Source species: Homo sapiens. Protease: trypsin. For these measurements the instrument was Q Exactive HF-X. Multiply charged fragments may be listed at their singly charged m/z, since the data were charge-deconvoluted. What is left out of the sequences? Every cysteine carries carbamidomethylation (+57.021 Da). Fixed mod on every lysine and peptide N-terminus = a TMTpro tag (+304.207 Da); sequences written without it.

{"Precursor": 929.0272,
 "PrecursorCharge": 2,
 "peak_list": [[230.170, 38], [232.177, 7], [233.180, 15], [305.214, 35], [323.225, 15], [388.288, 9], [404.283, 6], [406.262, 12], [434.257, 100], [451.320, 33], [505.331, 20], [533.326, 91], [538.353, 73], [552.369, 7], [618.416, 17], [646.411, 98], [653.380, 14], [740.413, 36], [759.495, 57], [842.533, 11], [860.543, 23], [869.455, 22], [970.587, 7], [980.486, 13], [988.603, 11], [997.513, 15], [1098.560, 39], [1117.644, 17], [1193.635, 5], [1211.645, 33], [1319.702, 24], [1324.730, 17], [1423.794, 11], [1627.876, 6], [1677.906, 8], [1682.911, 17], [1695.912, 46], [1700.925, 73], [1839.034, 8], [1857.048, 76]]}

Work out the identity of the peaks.
451.320 -> y1; 538.353 -> y2; 653.380 -> y3; 740.413 -> y4; 869.455 -> y5; 997.513 -> y6; 1098.560 -> y7; 1211.645 -> y8; 1324.730 -> y9; 1423.794 -> y10; 434.257 -> b1; 533.326 -> b2; 646.411 -> b3; 759.495 -> b4; 860.543 -> b5; 988.603 -> b6; 1117.644 -> b7; 1319.702 -> b9; 980.486 -> y6-NH3; 1193.635 -> y8-H2O; 842.533 -> b5-H2O; 970.587 -> b6-H2O; 406.262 -> a1; 505.331 -> a2; 618.416 -> a3; 1857.048 -> p; 305.214 -> intact tag

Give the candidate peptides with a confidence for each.
EVILTQESDSK
Reliability: 99%
Alternative assignments: none found

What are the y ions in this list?
y1, y2, y3, y4, y5, y6, y7, y8, y9 and y10.

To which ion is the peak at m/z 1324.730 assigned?
Peak m/z 1324.730 -> y9: the last 9 residues (ILTQESDSK), charge 1+.

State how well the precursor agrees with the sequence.
Referenced to the computed m/z of 929.0267, the error is +0.6 ppm.

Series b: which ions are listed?
b1, b2, b3, b4, b5, b6, b7 and b9.